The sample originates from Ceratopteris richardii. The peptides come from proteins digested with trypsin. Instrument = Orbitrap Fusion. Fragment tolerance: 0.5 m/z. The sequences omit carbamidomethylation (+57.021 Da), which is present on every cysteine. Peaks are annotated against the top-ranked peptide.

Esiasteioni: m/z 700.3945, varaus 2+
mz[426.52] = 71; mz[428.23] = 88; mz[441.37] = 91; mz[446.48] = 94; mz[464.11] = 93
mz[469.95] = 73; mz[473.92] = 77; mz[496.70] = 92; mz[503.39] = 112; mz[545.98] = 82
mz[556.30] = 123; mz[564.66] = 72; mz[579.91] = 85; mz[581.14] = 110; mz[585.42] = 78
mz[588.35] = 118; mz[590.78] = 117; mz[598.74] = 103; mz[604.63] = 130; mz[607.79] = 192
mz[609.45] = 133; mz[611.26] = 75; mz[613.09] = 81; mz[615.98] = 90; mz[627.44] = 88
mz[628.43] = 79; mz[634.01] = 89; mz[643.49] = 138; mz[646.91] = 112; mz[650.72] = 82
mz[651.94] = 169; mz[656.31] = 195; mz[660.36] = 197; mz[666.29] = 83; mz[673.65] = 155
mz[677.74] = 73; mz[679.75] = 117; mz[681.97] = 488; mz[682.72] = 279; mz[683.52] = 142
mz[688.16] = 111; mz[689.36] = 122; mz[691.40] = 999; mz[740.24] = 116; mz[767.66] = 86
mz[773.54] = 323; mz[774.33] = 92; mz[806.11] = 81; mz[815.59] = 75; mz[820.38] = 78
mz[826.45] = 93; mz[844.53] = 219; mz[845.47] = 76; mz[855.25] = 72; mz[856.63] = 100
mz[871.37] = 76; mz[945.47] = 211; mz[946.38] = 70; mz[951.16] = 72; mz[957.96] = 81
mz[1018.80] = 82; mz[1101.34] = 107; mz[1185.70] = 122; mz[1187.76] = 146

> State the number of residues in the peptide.
Length: 13 residues.

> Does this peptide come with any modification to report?
No modifications to list.

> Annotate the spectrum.
- 660.36: y6
- 773.54: y7
- 844.53: y8
- 945.47: y9
- 1187.76: y11
- 556.30: b5
- 627.44: b6
- 428.23: y4-18
- 826.45: y8-18
- 585.42: y11-18(2+)
- 609.45: b6-18
- 691.40: precursor-18(2+)
- 845.47: y8 13C
- 946.38: y9 13C

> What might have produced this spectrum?
IVELTAIDVDGVR - 99%

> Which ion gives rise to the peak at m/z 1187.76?
Ion: y11. m/z: 1187.76. Corresponds to the last 11 residues (ELTAIDVDGVR), charge 1+.